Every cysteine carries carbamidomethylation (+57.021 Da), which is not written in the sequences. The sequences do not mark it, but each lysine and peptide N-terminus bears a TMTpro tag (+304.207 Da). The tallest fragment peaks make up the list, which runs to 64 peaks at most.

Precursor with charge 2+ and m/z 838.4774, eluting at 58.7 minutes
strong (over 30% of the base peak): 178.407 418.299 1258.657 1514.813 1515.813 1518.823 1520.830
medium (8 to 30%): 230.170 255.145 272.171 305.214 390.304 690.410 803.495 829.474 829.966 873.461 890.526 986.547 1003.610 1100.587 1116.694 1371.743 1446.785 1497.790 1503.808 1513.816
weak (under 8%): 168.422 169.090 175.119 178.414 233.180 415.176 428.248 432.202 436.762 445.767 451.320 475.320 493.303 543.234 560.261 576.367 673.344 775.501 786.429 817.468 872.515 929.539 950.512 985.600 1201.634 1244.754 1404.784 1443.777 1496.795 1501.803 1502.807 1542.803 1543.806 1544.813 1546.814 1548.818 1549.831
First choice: IGTNLSLIQCPR
Reliability: high
Lower-ranked matches: none found
Modified residues: only the fixed ones
Chemical formula: C66[13C]7H127N19[15N]2O21S
Calculated mass: 1674.9412 Da
Mass error: -0.5 ppm
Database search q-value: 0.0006
Protein match: Mitochondrial fission regulator 1 (MTFR1, Q15390)
Position in protein: 40-51
Observed mass: 1674.940 Da
Labelled peaks: 175.119 = y1 +R, 272.171 = y2 +P, 432.202 = y3 +C, 560.261 = y4 +Q, 673.344 = y5 +I, 786.429 = y6 +L, 873.461 = y7 +S, 986.547 = y8 +L, 1100.587 = y9 +N, 1201.634 = y10 +T, 1258.657 = y11 +G, 418.299 = b1 +I, 475.320 = b2 +G, 576.367 = b3 +T, 690.410 = b4 +N, 803.495 = b5 +L, 890.526 = b6 +S, 1003.610 = b7 +L, 1116.694 = b8 +I, 1244.754 = b9 +Q, 1404.784 = b10 +C, 255.145 = y2-NH3, 415.176 = y3-NH3, 543.234 = y4-NH3, 872.515 = b6-H2O, 985.600 = b7-H2O, 390.304 = a1, 775.501 = a5, 829.474 = parent-H2O^2, 829.966 = parent-NH3^2, 428.248 = NLSL internal, 305.214 = tag ion

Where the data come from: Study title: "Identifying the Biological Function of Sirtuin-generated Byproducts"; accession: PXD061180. Origin (species): Homo sapiens. Sample conditions: strain: HCT116; material: cell lysate; extract: soluble fraction after 48-58 °C heat gradient; multiplexed treatments: water control, O-acetyl-ADP-ribose, ADP-ribose, nicotinamide, NAD, AMP (1 mM each). The digesting enzyme was trypsin. Acquisition details: instrument Orbitrap Fusion Lumos, fragmentation HCD.